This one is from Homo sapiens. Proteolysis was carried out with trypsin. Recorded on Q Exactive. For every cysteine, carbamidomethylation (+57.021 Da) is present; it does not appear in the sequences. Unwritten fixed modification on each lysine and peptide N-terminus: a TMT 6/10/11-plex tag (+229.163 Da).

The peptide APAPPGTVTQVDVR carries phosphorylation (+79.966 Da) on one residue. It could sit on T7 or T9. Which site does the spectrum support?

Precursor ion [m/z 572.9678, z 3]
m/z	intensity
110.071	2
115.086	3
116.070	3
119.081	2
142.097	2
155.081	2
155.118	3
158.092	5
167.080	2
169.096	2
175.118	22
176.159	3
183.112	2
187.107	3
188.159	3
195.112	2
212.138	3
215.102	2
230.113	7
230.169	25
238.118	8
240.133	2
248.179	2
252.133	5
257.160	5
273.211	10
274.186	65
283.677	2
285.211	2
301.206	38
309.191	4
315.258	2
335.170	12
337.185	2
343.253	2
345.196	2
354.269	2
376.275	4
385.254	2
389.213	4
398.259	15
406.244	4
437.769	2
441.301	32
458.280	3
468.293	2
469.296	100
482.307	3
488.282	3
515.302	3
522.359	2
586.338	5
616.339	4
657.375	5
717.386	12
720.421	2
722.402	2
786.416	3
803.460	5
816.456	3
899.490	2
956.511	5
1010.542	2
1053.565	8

Answer: T7 (APAPPGT[+79.9663]VTQVDVR). Agreement with y6 at 717.386 and y7 at 816.456 is found for T7 but not for T9.

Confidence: 99%
Assignments: [(155.081, "internal PG"), (158.092, "y1-NH3"), (169.096, "internal PA"), (175.118, "y1"), (187.107, "internal VD-CO"), (195.112, "y3++"), (215.102, "internal VD"), (230.113, "internal TQ"), (230.169, "intact tag"), (252.133, "internal PPG"), (257.160, "y2-NH3"), (273.211, "a1"), (274.186, "y2"), (301.206, "b1"), (389.213, "y3"), (398.259, "b2"), (441.301, "a3"), (469.296, "b3"), (488.282, "y4"), (616.339, "y5"), (717.386, "y6"), (720.421, "b6"), (803.460, "b7-H3PO4"), (816.456, "y7"), (899.490, "y8-H3PO4"), (956.511, "y9-H3PO4"), (1053.565, "y10-H3PO4")]